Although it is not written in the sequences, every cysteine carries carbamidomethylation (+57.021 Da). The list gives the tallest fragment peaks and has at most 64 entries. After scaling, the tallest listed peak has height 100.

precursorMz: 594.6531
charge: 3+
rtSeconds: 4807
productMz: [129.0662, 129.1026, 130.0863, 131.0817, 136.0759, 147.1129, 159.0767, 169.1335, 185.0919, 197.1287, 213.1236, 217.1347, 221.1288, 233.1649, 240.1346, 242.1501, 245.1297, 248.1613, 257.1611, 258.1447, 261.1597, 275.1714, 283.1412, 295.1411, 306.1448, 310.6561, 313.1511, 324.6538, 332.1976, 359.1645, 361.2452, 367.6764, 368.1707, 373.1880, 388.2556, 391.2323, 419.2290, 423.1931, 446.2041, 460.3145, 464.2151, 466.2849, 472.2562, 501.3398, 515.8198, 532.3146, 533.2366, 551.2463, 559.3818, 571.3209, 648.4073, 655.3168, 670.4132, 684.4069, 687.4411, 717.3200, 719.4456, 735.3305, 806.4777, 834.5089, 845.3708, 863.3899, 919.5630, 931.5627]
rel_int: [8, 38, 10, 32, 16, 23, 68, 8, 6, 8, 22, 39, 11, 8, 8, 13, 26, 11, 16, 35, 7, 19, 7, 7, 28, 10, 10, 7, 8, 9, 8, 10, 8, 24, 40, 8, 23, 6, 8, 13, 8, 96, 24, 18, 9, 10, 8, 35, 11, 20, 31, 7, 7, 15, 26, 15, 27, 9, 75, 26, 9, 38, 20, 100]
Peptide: GDKYSPSQISAFILQK
Assignment confidence: confident
Close rivals: nothing close
Mods: none; Chemical formula: C81H128N20O25; Calculated mass: 1780.9359 Da; Precursor error: +0.9 ppm; Explained intensity: 46%; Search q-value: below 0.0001; Protein: Chaperone protein DnaK (dnaK, A1B4E9); Location: 106-121; Measured neutral mass: 1780.937 Da; Order not fixed by the main ion series: G1-Y4
Peak identities:
mz,ion
129.1026,y1-H2O
130.0863,y1-NH3
136.0759,Y immonium
147.1129,y1
257.1611,y2-H2O
258.1447,y2-NH3
275.1714,y2
283.1412,b3-H2O
295.1411,internal PSQ-H2O
306.1448,internal SAF
313.1511,internal PSQ
324.6538,b6^2
332.1976,internal AFI
359.1645,b7-H2O^2
368.1707,b7^2
388.2556,y3
419.2290,internal ISAF
423.1931,b8-H2O^2
446.2041,b4-H2O
464.2151,b4
501.3398,y4
533.2366,b5-H2O
551.2463,b5
648.4073,y5
717.3200,b7-H2O
719.4456,y6
735.3305,b7
806.4777,y7
863.3899,b8
919.5630,y8
Probable co-eluting peptide: SAVPFQVVLTK, 2+, precursor 594.85. Ions: b2 159.0767, y2 248.1613, y3 361.2452, y4 460.3145, y5 559.3818, y6 687.4411, y7 834.5089, y8 931.5627

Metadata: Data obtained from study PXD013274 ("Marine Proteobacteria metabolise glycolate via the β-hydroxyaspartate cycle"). Origin (species): Paracoccus denitrificans PD1222. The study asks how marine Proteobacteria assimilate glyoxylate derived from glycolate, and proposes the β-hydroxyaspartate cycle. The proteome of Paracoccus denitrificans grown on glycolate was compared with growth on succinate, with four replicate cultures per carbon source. Recorded for this sample: strain: PD1222; material: cells; time: mid-exponential phase; extract: SDS lysate, tryptic peptides (SP3). Proteolysis was carried out with trypsin. Mass spectrometer: Q Exactive.